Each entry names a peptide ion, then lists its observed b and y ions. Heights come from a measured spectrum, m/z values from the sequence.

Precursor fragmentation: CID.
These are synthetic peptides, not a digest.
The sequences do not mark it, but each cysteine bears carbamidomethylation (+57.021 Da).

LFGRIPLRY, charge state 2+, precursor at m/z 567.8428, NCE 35
182.081 (int. 0.063) [y1]
261.160 (int. 0.146) [b2]
274.663 (int. 0.002) [y4^2]
294.187 (int. 0.009) [b5^2]
318.181 (int. 0.039) [b3]
331.205 (int. 0.006) [y5^2]
338.182 (int. 0.068) [y2]
342.713 (int. 0.036) [b6^2]
399.255 (int. 0.022) [b7^2]
409.256 (int. 0.060) [y6^2]
437.767 (int. 0.196) [y7^2]
451.266 (int. 0.044) [y3]
474.282 (int. 0.670) [b4]
477.306 (int. 0.935) [b8^2]
511.301 (int. 0.151) [y8^2]
548.319 (int. 1.000) [y4]
587.366 (int. 0.270) [b5]
661.403 (int. 0.639) [y5]
684.419 (int. 0.060) [b6]
797.503 (int. 0.560) [b7]
817.504 (int. 0.006) [y6]
874.526 (int. 0.020) [y7]
953.604 (int. 0.062) [b8]
1021.594 (int. 0.009) [y8]

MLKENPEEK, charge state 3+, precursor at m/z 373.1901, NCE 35
147.113 (int. 0.011) [y1]
187.117 (int. 0.001) [b3^2]
203.103 (int. 0.001) [y3^2]
245.132 (int. 0.029) [b2]
251.629 (int. 0.116) [y4^2]
251.638 (int. 0.116) [b4^2]
276.155 (int. 0.052) [y2]
308.650 (int. 0.015) [y5^2]
308.660 (int. 0.015) [b5^2]
357.186 (int. 0.550) [b6^2]
373.172 (int. 0.001) [y6^2]
373.227 (int. 0.001) [b3]
405.198 (int. 0.008) [y3]
421.707 (int. 0.039) [b7^2]
437.219 (int. 0.283) [y7^2]
486.229 (int. 0.022) [b8^2]
493.761 (int. 1.000) [y8^2]
502.251 (int. 0.076) [y4]
502.269 (int. 0.076) [b4]
616.294 (int. 0.031) [y5]
616.312 (int. 0.031) [b5]
713.365 (int. 0.001) [b6]
745.336 (int. 0.027) [y6]
842.408 (int. 0.001) [b7]
873.431 (int. 0.001) [y7]

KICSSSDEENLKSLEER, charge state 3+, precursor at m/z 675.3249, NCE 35
201.612 (int. 0.001) [b3^2]
217.106 (int. 0.002) [y3^2]
242.186 (int. 0.022) [b2]
245.128 (int. 0.008) [b4^2]
273.648 (int. 0.001) [y4^2]
304.162 (int. 0.280) [y2]
317.164 (int. 0.002) [y5^2]
332.160 (int. 0.003) [b6^2]
381.211 (int. 0.042) [y6^2]
402.217 (int. 0.025) [b3]
433.204 (int. 0.046) [y3]
437.753 (int. 0.016) [y7^2]
454.195 (int. 0.003) [b8^2]
489.249 (int. 0.015) [b4]
494.775 (int. 0.133) [y8^2]
518.716 (int. 0.015) [b9^2]
546.288 (int. 0.076) [y4]
559.296 (int. 0.140) [y9^2]
576.281 (int. 0.033) [b5]
623.817 (int. 0.319) [y10^2]
632.280 (int. 0.081) [b11^2]
633.320 (int. 0.575) [y5]
681.331 (int. 0.007) [y11^2]
696.327 (int. 0.014) [b12^2]
724.847 (int. 0.065) [y12^2]
739.843 (int. 0.030) [b13^2]
761.415 (int. 0.294) [y6]
768.363 (int. 0.107) [y13^2]
778.340 (int. 0.175) [b7]
796.385 (int. 0.029) [b14^2]
811.879 (int. 0.315) [y14^2]
860.907 (int. 0.259) [b15^2]
874.499 (int. 0.069) [y7]
891.894 (int. 1.000) [y15^2]
907.383 (int. 0.105) [b8]
925.428 (int. 0.052) [b16^2]
948.436 (int. 0.710) [y16^2]
988.542 (int. 0.043) [y8]
1036.425 (int. 0.097) [b9]
1117.585 (int. 0.020) [y9]
1150.468 (int. 0.096) [b10]
1246.627 (int. 0.061) [y10]
1263.552 (int. 0.112) [b11]
1361.654 (int. 0.010) [y11]
1391.647 (int. 0.005) [b12]
1448.686 (int. 0.005) [y12]
1535.718 (int. 0.004) [y13]
1591.763 (int. 0.001) [b14]
1622.750 (int. 0.005) [y14]

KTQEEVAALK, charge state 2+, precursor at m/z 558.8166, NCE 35
230.150 (int. 0.096) [b2]
260.197 (int. 0.098) [y2]
331.234 (int. 0.086) [y3]
358.185 (int. 0.017) [b6^2]
358.208 (int. 0.017) [b3]
380.216 (int. 0.008) [y7^2]
393.703 (int. 0.029) [b7^2]
402.271 (int. 0.140) [y4]
429.222 (int. 0.017) [b8^2]
444.245 (int. 0.014) [y8^2]
485.764 (int. 0.026) [b9^2]
487.251 (int. 0.043) [b4]
494.769 (int. 0.071) [y9^2]
501.340 (int. 0.140) [y5]
616.294 (int. 0.038) [b5]
630.382 (int. 0.148) [y6]
715.362 (int. 0.058) [b6]
759.425 (int. 0.231) [y7]
786.399 (int. 0.097) [b7]
857.436 (int. 0.372) [b8]
887.483 (int. 0.356) [y8]
970.520 (int. 0.467) [b9]
988.531 (int. 1.000) [y9]

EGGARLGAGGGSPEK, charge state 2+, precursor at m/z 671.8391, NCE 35
244.093 (int. 0.009) [b3]
276.155 (int. 0.021) [y2]
315.130 (int. 0.008) [b4]
316.156 (int. 0.002) [y7^2]
321.172 (int. 0.002) [b7^2]
373.208 (int. 0.448) [y3]
380.185 (int. 0.001) [y9^2]
413.712 (int. 0.001) [b10^2]
442.223 (int. 0.027) [b11^2]
460.240 (int. 0.063) [y4]
471.231 (int. 0.100) [b5]
485.739 (int. 0.015) [b12^2]
514.778 (int. 0.021) [y11^2]
517.262 (int. 0.040) [y5]
550.296 (int. 0.042) [y12^2]
574.283 (int. 0.059) [y6]
578.807 (int. 0.105) [y13^2]
584.315 (int. 0.062) [b6]
598.786 (int. 0.121) [b14^2]
607.318 (int. 1.000) [y14^2]
631.305 (int. 0.168) [y7]
641.337 (int. 0.080) [b7]
702.342 (int. 0.052) [y8]
712.374 (int. 0.149) [b8]
759.363 (int. 0.178) [y9]
769.395 (int. 0.072) [b9]
826.417 (int. 0.068) [b10]
872.447 (int. 0.142) [y10]
883.438 (int. 0.134) [b11]
970.470 (int. 0.940) [b12]
1028.548 (int. 0.027) [y11]
1067.523 (int. 0.034) [b13]
1099.585 (int. 0.012) [y12]
1156.607 (int. 0.005) [y13]
1196.565 (int. 0.393) [b14]
1213.628 (int. 0.007) [y14]

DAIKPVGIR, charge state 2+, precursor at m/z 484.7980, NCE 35
175.119 (int. 0.037) [y1]
187.071 (int. 0.049) [b2]
271.176 (int. 0.016) [y5^2]
288.203 (int. 0.016) [y2]
300.155 (int. 0.062) [b3]
335.224 (int. 0.163) [y6^2]
341.200 (int. 0.003) [b7^2]
345.224 (int. 0.024) [y3]
391.766 (int. 0.068) [y7^2]
427.285 (int. 0.244) [y8^2]
428.250 (int. 0.020) [b4]
444.293 (int. 0.022) [y4]
525.303 (int. 0.009) [b5]
541.346 (int. 1.000) [y5]
624.372 (int. 0.004) [b6]
669.441 (int. 0.240) [y6]
681.393 (int. 0.012) [b7]
782.525 (int. 0.027) [y7]
794.477 (int. 0.017) [b8]

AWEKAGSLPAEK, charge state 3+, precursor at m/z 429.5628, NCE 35
147.113 (int. 0.055) [y1]
174.100 (int. 0.012) [y3^2]
222.626 (int. 0.210) [y4^2]
258.124 (int. 0.483) [b2]
258.134 (int. 0.483) [b4^2]
276.155 (int. 0.036) [y2]
279.168 (int. 0.019) [y5^2]
322.164 (int. 0.070) [b6^2]
322.684 (int. 0.066) [y6^2]
347.193 (int. 0.063) [y3]
351.195 (int. 0.056) [y7^2]
365.680 (int. 0.047) [b7^2]
387.166 (int. 0.069) [b3]
422.222 (int. 0.091) [b8^2]
444.245 (int. 0.444) [y4]
450.761 (int. 0.088) [y9^2]
506.267 (int. 0.470) [b10^2]
515.261 (int. 1.000) [b4]
515.282 (int. 1.000) [y10^2]
557.329 (int. 0.082) [y5]
570.788 (int. 0.083) [b11^2]
586.298 (int. 0.042) [b5]
608.322 (int. 0.262) [y11^2]
643.320 (int. 0.055) [b6]
644.361 (int. 0.022) [y6]
701.383 (int. 0.019) [y7]
730.352 (int. 0.058) [b7]
772.420 (int. 0.017) [y8]
843.436 (int. 0.033) [b8]
940.489 (int. 0.001) [b9]
1011.526 (int. 0.001) [b10]
1029.557 (int. 0.001) [y10]

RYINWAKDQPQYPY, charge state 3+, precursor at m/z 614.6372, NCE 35
182.081 (int. 0.001) [y1]
217.132 (int. 0.001) [b3^2]
274.153 (int. 0.001) [b4^2]
279.134 (int. 0.177) [y2]
320.172 (int. 0.001) [b2]
367.193 (int. 0.003) [b5^2]
402.711 (int. 0.008) [b6^2]
433.256 (int. 0.007) [b3]
442.197 (int. 0.049) [y3]
466.759 (int. 0.002) [b7^2]
519.748 (int. 0.003) [y8^2]
524.272 (int. 0.009) [b8^2]
547.299 (int. 0.005) [b4]
555.267 (int. 0.002) [y9^2]
570.256 (int. 0.002) [y4]
588.301 (int. 0.070) [b9^2]
636.828 (int. 0.004) [b10^2]
648.306 (int. 0.001) [y10^2]
667.309 (int. 0.055) [y5]
700.857 (int. 0.145) [b11^2]
705.328 (int. 0.001) [y11^2]
733.378 (int. 0.009) [b5]
782.389 (int. 1.000) [b12^2]
795.367 (int. 0.002) [y6]
804.415 (int. 0.020) [b6]
910.394 (int. 0.005) [y7]
932.510 (int. 0.001) [b7]
1038.489 (int. 0.006) [y8]
1047.537 (int. 0.001) [b8]
1109.526 (int. 0.001) [y9]

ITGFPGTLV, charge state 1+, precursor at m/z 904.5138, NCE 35
272.160 (int. 0.001) [b3]
332.218 (int. 0.003) [y3]
389.239 (int. 0.002) [y4]
419.229 (int. 0.011) [b4]
486.292 (int. 1.000) [y5]
516.282 (int. 0.013) [b5]
573.303 (int. 0.060) [b6]
633.361 (int. 0.052) [y6]
674.351 (int. 0.123) [b7]
690.382 (int. 0.047) [y7]
787.435 (int. 0.418) [b8]
791.430 (int. 0.012) [y8]